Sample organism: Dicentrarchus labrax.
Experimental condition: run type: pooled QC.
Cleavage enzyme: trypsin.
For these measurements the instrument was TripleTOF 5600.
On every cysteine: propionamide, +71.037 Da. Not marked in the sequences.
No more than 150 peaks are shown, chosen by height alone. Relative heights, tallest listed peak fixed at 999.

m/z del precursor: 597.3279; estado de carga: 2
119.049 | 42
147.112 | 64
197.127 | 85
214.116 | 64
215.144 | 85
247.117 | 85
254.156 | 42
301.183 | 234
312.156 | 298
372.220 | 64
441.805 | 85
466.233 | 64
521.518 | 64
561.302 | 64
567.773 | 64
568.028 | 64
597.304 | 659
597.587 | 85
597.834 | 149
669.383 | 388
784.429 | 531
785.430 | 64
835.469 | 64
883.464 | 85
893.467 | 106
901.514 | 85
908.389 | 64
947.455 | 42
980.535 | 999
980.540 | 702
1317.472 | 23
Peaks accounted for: 980.540 (y(10)) | 784.429 (y(8)) | 669.383 (y(7)) | 301.183 (y(3)) | 893.467 (b(10)) | 197.127 (VP internal) | 883.464 (y(9)) | 147.112 (y(1)) | 214.116 (b(3)) | 372.220 (y(4)) | 785.430 (y(8)+i)
Best match: GGVPVDPLSAPGK (99%)
Theoretical neutral mass: 1192.6452 Da
Cleavages seen: 7 of 12
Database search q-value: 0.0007
From protein: Myomesin 2a (myom2a, A0A8C4HV11)
Protein positions: 167-179
Measured neutral mass: 1192.641 Da
Stretches of unproven order: G1-V3, P7-S9, P11-G12